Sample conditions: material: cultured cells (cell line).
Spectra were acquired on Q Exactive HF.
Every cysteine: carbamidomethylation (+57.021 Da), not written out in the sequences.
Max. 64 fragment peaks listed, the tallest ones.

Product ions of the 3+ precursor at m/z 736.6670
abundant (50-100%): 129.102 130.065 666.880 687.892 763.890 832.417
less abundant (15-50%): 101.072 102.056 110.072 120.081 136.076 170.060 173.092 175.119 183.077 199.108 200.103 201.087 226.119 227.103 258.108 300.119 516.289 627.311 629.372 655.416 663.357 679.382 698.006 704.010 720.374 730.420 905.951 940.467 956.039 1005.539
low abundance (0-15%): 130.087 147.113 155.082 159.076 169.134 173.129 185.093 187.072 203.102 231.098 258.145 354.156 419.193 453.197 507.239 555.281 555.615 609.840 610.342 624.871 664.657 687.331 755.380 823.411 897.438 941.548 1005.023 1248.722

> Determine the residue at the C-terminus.
Arginine, i.e. R.

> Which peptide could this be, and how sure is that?
1) TES[+79.9663]FHSYRDFQTINLNR (confidence 0.98)

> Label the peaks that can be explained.
101.072 (imm. Q); 102.056 (imm. E); 110.072 (imm. H); 120.081 (imm. F); 136.076 (imm. Y); 175.119 (y1); 203.102 (a2); 231.098 (b2); 300.119 (b3-H3PO4); 516.289 (y4); 629.372 (y5); 704.010 (precursor-H3PO4^3); 720.374 (y11^2); 730.420 (y6); 755.380 (y12-NH3^2); 763.890 (y12^2); 823.411 (y13-H2O^2); 832.417 (y13^2); 897.438 (y14-NH3^2); 905.951 (y14^2); 940.467 (y15-H3PO4^2); 1005.539 (y8)